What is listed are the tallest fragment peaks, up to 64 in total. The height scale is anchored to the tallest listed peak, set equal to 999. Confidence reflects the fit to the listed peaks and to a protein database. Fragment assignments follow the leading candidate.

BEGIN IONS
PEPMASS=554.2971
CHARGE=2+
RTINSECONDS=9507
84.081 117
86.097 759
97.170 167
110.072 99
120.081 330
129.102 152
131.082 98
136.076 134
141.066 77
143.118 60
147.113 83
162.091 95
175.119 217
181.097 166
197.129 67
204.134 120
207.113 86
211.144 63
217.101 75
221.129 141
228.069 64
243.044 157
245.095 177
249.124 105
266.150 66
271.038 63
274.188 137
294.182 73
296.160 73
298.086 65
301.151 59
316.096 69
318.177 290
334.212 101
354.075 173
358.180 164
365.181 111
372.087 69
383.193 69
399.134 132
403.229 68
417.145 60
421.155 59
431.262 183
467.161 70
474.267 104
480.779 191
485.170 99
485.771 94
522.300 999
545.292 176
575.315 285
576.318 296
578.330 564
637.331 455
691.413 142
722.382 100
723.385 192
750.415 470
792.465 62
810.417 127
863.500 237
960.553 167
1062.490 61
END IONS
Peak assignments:
  175.119 y1
  522.300 y4
  637.331 y5
  750.415 y6
  863.500 y7
  960.553 y8
  480.779 y8++
  245.095 b2
  358.180 b3
  181.097 b2-CH4SO
  294.182 b3-CH4SO
  217.101 a2
  545.292 p-H2O++
  211.144 internal PL
  86.097 imm L/I
  120.081 imm F
Peptide call: M[Oxidation]PLIDFSIR
Confidence: 99%
Modified residues: oxidation on M1 | Elemental formula: C50H82N12O14S | Calculated mass: 1106.5794 Da | Precursor mass error: +0.2 ppm | Bond coverage: 6 of 8 | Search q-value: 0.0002 | Source protein: RE14391p (Sec63, Q9VS57) | Stretches of unproven order: F6-I8
Likely interfering peptide: C[Nethylmaleimide]STIFINGK (2+), giving y1 147.113, y2 204.134, b2 316.096, y3 318.177, b3 417.145, y4 431.262, y5 578.330, y6 691.413, y7 792.465

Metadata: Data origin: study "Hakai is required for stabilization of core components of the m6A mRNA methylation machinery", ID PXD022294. This sample is of Drosophila melanogaster origin. Experimental condition: strain: S2R+; material: cells; genotype: control knockdown (lacZ dsRNA). The peptides come from proteins digested with trypsin. Instrument = Q Exactive Plus; fragmentation = HCD.